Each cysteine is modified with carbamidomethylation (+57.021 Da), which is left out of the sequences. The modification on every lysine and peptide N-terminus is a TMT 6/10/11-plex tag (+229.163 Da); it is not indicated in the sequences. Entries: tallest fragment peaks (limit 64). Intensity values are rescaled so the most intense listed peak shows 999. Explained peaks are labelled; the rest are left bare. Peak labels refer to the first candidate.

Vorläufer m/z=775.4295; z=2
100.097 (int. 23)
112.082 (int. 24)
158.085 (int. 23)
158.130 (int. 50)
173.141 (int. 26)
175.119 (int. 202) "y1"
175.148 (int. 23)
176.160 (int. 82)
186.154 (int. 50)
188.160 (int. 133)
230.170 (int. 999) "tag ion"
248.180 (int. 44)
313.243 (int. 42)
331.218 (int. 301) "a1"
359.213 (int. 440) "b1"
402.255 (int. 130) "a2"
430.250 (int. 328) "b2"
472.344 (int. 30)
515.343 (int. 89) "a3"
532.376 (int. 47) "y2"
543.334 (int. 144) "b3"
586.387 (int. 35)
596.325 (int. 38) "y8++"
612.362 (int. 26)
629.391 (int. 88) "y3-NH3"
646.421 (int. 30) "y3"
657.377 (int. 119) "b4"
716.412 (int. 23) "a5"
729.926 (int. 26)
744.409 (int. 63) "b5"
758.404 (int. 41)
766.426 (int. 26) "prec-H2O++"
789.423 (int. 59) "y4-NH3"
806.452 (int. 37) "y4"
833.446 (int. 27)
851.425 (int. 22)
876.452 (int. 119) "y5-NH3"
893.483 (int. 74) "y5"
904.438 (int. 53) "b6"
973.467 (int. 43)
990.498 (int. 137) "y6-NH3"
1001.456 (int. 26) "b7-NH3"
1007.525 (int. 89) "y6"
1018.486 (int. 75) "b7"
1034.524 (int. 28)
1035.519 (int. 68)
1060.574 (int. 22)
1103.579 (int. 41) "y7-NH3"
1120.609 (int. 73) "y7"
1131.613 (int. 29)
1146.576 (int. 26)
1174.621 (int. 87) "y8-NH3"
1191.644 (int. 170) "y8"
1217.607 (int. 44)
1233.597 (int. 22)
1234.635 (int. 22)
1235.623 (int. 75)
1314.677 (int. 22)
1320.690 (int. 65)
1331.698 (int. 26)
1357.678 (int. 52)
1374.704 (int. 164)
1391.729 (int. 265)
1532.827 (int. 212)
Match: EALNSCNKR
ID confidence: confident, 99%
Runners-up: none
Mods: only the fixed ones; Calculated monoisotopic mass: 1548.8448 Da; Mass error: -0.2 ppm; Share of listed intensity explained: 68%; Backbone bonds with an ion: 8 of 8; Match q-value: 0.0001; Order not fixed by the main ion series: none

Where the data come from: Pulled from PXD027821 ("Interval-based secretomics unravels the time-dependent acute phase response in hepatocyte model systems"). Sample source (organism): Homo sapiens. Recorded for this sample: material: secretome (cell culture supernatant). For digestion, trypsin was used. Spectra were acquired on Q Exactive.